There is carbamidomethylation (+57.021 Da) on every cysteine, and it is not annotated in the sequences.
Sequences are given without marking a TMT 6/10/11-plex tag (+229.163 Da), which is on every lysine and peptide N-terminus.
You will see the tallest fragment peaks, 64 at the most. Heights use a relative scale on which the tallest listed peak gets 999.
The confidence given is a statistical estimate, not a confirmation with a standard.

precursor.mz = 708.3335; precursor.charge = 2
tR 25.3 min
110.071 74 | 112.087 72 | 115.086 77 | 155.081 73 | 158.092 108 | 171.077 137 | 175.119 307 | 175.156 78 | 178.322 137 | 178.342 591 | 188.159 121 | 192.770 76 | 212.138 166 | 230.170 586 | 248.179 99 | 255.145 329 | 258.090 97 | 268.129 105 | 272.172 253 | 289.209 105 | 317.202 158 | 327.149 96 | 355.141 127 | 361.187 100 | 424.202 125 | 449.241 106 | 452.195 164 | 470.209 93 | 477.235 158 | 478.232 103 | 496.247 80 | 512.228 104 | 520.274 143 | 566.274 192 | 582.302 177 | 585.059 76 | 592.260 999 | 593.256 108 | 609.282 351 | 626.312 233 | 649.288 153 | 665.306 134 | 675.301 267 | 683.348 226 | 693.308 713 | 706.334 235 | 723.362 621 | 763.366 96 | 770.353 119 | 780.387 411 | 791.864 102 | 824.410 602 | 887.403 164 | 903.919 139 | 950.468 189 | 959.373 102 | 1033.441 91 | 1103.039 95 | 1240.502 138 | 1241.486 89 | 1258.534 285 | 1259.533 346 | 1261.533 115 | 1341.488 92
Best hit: SCDTPPPCPR 0.99
Intensity explained: 52%
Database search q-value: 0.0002
Protein: Immunoglobulin heavy constant gamma 3 (IGHG3, P01860)
Protein's organism: Homo sapiens
Order not fixed by the main ion series: P6-C8
Fragment annotation:
112.087  imm R-NH3
158.092  y1-NH3
175.119  y1
230.170  whole tag
255.145  y2-NH3
258.090  internal PC
272.172  y2
289.209  a1
317.202  b1
355.141  internal PPC
449.241  a2
452.195  internal PPPC
477.235  b2
512.228  y4-NH3
592.260  b3
609.282  y5-NH3
626.312  y5
675.301  b4-H2O
693.308  b4
706.334  y6-NH3
723.362  y6
824.410  y7

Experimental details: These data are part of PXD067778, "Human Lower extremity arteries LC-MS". Species: Homo sapiens. Conditions of this sample: material: lower extremity artery. The digesting enzyme was trypsin. Peptides were fragmented with HCD and the spectra were recorded on TripleTOF 5600.